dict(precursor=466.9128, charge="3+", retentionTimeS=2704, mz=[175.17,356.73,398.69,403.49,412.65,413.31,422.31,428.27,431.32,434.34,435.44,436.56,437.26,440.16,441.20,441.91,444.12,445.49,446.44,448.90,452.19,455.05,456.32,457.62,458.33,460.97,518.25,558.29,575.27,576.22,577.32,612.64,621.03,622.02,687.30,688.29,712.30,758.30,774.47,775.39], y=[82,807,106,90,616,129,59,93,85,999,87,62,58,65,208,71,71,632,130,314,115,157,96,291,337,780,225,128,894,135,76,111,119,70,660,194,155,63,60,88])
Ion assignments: y1 175.17, y5 518.25, y6 575.27, y7 712.30, y7++ 356.73, b3 558.29, b4 687.30, b5++ 412.65, b6++ 441.20, b10++ 612.64, y4-NH3 444.12, b2-NH3 440.16, prec-H2O+++ 460.97, y6 isotope 576.22, b4 isotope 688.29
Sequence: (+229.16)-INTEHGGSQAR (0.99)
Elemental formula: C54[13C]4H96N19[15N]O20
Calculated mass: 1397.7214 Da
Matched intensity: 54%
Bond coverage: 5 of 10
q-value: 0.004
Organism: Rattus norvegicus
Termini: one end was not made by the enzyme

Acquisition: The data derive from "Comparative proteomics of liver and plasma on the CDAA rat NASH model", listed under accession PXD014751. Sample species: Rattus norvegicus. Sample conditions: strain: Han Wistar (RjHan:WI); time: 12 weeks on diet; diet: CDAA and CSAA animals mixed in one TMT plex. The proteins underwent trypsin digestion. Which instrument and fragmentation? Orbitrap Fusion Lumos and CID. Fragment masses are of low resolution, good to about 0.5 m/z.